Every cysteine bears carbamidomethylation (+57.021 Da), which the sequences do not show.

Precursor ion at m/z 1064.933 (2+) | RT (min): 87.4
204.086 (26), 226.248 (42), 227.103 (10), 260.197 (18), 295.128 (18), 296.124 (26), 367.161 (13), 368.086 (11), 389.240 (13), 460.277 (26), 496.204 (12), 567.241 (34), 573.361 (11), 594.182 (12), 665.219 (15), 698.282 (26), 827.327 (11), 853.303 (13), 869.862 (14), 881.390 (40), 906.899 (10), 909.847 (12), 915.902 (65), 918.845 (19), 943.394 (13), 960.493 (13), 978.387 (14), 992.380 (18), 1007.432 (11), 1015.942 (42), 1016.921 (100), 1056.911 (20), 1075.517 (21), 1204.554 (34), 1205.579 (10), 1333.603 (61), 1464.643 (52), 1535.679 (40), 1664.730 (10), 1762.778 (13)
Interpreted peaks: y2 +IK = 260.197, y3 +E = 389.240, y4 +A = 460.277, y5 +I = 573.361, y8 +EEE = 960.493, y9 +D = 1075.517, y10 +E = 1204.554, y11 +E = 1333.603, y12 +M = 1464.643, y13 +A = 1535.679, y14 +E = 1664.730, y15 2+ +P = 881.390, b3 +AES[+79.9663] = 368.086, b5 +PE = 594.182, b6 +A = 665.219, y16-H3PO4 2+ = 915.902, b4-H3PO4 = 367.161, b5-H3PO4 = 496.204, b6-H3PO4 = 567.241, b7-H3PO4 = 698.282, b8-H3PO4 = 827.327, precursor-H3PO4 2+ = 1015.942, int(PE) = 227.103
Match: AES[+79.9663]PEAMEEDEEEIAEIK, 0.99
Chemical formula: C84H134N19O41PS
Intensity explained: 61%
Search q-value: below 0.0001

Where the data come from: Material from Arabidopsis thaliana was analysed. Conditions of this sample: strain: Col-0; genotype: wild type; material: root; treatment: abscisic acid (ABA); dose: 50 µM; time: 0 min; extract: phosphopeptide enrichment (HAMMOC). The digestion used trypsin. MS instrument: Q Exactive | fragmentation: HCD.